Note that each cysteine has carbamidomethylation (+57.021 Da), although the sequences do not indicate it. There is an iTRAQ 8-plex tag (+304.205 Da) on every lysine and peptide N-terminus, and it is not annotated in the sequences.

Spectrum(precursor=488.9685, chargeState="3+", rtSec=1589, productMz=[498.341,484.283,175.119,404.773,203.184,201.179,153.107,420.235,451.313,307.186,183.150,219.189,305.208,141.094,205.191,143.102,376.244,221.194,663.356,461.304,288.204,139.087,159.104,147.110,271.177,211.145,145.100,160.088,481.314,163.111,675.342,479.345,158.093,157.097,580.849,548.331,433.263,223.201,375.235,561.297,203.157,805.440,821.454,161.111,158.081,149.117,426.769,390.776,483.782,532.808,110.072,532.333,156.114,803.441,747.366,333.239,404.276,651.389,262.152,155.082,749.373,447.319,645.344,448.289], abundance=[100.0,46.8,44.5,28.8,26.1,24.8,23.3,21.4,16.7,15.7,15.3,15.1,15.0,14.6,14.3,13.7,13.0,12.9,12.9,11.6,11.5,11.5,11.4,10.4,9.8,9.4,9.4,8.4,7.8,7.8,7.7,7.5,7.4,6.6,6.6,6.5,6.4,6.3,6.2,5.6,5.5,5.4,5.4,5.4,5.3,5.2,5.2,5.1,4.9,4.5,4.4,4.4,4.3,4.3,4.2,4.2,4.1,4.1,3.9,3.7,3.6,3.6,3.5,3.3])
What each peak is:
- y1, 175.119
- y2, 288.204
- y4, 498.341
- y5++, 307.186
- b1, 420.235
- b2++, 426.769
- b3++, 484.283
- b4++, 532.808
- y1-NH3, 158.093
- y2-NH3, 271.177
- y4-NH3, 481.314
- b5-NH3++, 580.849
Peptide matches:
- DKDPILR - near certain, 99%
PTMs: only the fixed ones
Chemical formula: C51[13C]14H113N17[15N]2O18
Theoretical neutral mass: 1463.8921 Da
Matched intensity: 37%
Bond coverage: 6 of 6
Protein match: 26S proteasome non-ATPase regulatory subunit 1 (PSMD1, A0A0B8RTB9)
Location: 573-579
Precursor neutral mass: 1463.884 Da

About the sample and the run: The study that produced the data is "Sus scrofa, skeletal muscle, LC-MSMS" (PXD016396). The sample comes from Sus scrofa domesticus. Experimental condition: run type: fraction series; strain: Duroc x Landrace x Large White crossbred; material: longissimus dorsi skeletal muscle; multiplexed diets: control (1.31% lysine), lysine deficiency (0.83% lysine), lysine rescue, pooled reference; fraction: 10. Protein cleavage by trypsin. Run on Orbitrap Fusion, fragmented with HCD.